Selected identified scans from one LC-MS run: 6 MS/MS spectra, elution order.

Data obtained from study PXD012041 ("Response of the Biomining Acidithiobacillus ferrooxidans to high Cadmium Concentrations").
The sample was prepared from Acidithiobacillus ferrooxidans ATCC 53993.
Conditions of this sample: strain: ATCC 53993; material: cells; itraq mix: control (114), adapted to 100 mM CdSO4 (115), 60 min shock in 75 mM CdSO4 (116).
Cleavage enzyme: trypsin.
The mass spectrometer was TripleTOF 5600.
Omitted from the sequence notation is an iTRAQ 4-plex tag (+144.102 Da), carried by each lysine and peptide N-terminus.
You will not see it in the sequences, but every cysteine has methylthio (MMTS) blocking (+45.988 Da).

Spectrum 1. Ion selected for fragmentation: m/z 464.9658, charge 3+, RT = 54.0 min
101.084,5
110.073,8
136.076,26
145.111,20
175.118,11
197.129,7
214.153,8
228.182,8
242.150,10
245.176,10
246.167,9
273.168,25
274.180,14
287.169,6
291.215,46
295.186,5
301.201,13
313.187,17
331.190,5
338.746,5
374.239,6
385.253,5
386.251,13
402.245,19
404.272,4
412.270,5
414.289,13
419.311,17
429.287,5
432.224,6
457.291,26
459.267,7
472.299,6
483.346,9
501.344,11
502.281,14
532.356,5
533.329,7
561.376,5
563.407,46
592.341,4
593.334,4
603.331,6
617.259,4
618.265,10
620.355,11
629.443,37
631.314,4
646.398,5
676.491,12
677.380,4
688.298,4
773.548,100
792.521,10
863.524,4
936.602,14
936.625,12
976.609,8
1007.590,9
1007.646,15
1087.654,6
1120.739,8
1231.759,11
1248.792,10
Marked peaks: 773.548 (y4), 291.215 (y1), 563.407 (y2), 136.076 (Imm-Y), 457.291 (b3), 273.168 (b1), 1007.646 (y6), 936.602 (y5), 386.251 (b2), 676.491 (y3), 620.355 (b4), 245.176 (a1), 1120.739 (y7), 603.331 (b4-17), 429.287 (a3), 338.746 (y3^2), 646.398 (YPIK internal)
Best match: QLAYPIKK
Match confidence: 0.99
PTMs: only the fixed ones | Elemental formula: C58[13C]9H113N14[15N]3O14 | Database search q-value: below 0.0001 | Precursor neutral mass: 1391.876 Da

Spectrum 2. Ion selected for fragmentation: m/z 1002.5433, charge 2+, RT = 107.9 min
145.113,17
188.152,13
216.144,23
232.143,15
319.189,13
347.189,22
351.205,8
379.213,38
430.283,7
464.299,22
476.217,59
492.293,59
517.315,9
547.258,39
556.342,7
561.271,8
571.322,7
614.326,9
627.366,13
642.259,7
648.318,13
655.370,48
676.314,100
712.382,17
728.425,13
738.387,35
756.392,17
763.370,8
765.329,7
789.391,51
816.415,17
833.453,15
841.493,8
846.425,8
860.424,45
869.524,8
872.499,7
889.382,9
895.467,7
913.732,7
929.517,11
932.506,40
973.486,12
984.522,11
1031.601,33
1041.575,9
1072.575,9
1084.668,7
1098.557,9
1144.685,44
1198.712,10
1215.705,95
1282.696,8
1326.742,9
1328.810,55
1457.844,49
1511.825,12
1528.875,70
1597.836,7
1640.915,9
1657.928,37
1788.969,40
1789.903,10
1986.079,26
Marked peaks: 676.314 (b5), 1215.705 (y9), 1528.875 (y12), 1328.810 (y10), 789.391 (b6), 1457.844 (y11), 860.424 (b7), 1144.685 (y8), 1788.969 (y14), 547.258 (b4), 1657.928 (y13), 1031.601 (y7), 216.144 (b1), 347.189 (b2), 833.453 (y5), 188.152 (a1), 648.318 (a5), 319.189 (a2), 1511.825 (y12-17), 1198.712 (y9-17), 1072.575 (b9), 1640.915 (y13-17), 561.271 (y4)
Best match: AMEAEIALVVKEQER
Match confidence: 0.99
PTMs: only the fixed ones | Elemental formula: C81[13C]6H150N22[15N]2O27S | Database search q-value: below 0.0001 | Precursor neutral mass: 2003.072 Da

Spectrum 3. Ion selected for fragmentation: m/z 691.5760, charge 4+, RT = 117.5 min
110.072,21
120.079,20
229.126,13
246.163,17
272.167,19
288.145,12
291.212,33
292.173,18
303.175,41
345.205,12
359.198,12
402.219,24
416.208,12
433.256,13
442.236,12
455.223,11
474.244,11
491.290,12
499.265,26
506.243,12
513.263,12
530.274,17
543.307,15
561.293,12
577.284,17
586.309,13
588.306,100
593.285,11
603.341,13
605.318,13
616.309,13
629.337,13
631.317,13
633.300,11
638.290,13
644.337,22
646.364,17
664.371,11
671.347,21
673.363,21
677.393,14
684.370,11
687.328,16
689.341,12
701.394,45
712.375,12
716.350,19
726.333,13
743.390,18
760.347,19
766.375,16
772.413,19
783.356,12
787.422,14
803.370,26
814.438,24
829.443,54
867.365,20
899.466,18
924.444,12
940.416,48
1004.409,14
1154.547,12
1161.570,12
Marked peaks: 588.306 (b4), 829.443 (b7), 940.416 (y8-64), 701.394 (b5), 303.175 (y2), 110.072 (Imm-H), 867.365 (y7), 772.413 (b6), 687.328 (precursor-17^4), 1004.409 (y8), 1154.547 (y10-64), 684.370 (b5-17), 633.300 (y5)
Best match: TLNDLAGIEAGTMNTIHSM(ox)TNDQR
Match confidence: 0.90
PTMs: oxidation on M19 | Elemental formula: C109[13C]3H187N34[15N]O42S2 | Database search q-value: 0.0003 | Precursor neutral mass: 2762.275 Da

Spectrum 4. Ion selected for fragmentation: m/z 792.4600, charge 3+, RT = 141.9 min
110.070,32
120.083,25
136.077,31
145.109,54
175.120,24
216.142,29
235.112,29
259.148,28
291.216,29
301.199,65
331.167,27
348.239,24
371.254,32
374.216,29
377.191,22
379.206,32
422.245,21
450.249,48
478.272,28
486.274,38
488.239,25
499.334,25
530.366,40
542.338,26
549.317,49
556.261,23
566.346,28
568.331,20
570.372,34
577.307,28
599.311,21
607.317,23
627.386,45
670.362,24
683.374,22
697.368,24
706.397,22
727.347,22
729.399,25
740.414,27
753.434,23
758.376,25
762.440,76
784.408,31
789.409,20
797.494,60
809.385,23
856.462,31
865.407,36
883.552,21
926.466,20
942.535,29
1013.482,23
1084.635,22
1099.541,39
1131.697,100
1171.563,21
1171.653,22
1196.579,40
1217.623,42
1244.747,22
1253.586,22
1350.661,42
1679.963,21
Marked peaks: 1131.697 (y8), 762.440 (y6), 145.109 (tag ion), 549.317 (b4), 450.249 (b3), 379.206 (b2), 136.077 (Imm-Y), 566.346 (y8^2), 120.083 (Imm-F), 175.120 (y1), 422.245 (a3), 1679.963 (y14)
Best match: AYAVFSSGGFLPKPYLITR
Match confidence: 0.90
PTMs: only the fixed ones | Elemental formula: C109[13C]6H175N25[15N]2O27 | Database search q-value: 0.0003 | Precursor neutral mass: 2374.358 Da

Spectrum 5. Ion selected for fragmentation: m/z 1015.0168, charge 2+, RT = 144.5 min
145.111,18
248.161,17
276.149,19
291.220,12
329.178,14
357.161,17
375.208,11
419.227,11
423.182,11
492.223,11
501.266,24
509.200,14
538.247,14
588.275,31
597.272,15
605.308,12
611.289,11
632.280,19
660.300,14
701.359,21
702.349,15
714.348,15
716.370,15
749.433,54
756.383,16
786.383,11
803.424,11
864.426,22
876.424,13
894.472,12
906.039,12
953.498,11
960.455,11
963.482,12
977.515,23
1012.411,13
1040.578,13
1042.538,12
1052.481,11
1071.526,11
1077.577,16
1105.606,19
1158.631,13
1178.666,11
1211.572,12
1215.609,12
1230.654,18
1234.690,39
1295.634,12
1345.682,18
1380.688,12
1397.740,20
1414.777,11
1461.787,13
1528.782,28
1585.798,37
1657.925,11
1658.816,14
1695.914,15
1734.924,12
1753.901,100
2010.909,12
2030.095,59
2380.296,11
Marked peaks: 1753.901 (b15), 749.433 (y6), 1234.690 (y11), 1585.798 (y14), 1528.782 (y13), 501.266 (b4), 1397.740 (y12), 276.149 (b1), 145.111 (tag ion), 357.161 (PAGM internal), 756.383 (y13-17^2)
Best match: MPAGMYGTVIDVQVFTR
Match confidence: 0.90
PTMs: only the fixed ones | Elemental formula: C88[13C]3H145N22[15N]O25S2 | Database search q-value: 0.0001 | Precursor neutral mass: 2028.019 Da

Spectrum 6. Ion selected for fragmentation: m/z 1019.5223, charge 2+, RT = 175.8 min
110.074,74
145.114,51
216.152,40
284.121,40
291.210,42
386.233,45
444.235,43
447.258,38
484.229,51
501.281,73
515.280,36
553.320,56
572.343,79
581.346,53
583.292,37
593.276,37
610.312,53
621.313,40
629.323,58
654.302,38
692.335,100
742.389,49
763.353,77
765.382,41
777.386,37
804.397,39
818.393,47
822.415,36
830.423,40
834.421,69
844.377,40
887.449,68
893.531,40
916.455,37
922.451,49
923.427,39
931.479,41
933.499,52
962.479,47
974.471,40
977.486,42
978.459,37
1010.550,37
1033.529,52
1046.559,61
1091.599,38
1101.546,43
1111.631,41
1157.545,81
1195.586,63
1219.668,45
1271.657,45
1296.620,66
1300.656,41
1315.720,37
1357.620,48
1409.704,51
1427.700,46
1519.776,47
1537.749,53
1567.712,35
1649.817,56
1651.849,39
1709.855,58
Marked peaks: 572.343 (y5), 1296.620 (y11), 1195.586 (y10), 629.323 (b5), 1537.749 (y13), 933.499 (y8), 1409.704 (y12), 818.393 (y14-17^2), 515.280 (y9-17^2)
Best match: AIGDQLTCIFVDNGLLR
Match confidence: 0.90
PTMs: only the fixed ones | Elemental formula: C86[13C]3H148N23[15N]O26S2 | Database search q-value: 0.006 | Precursor neutral mass: 2037.030 Da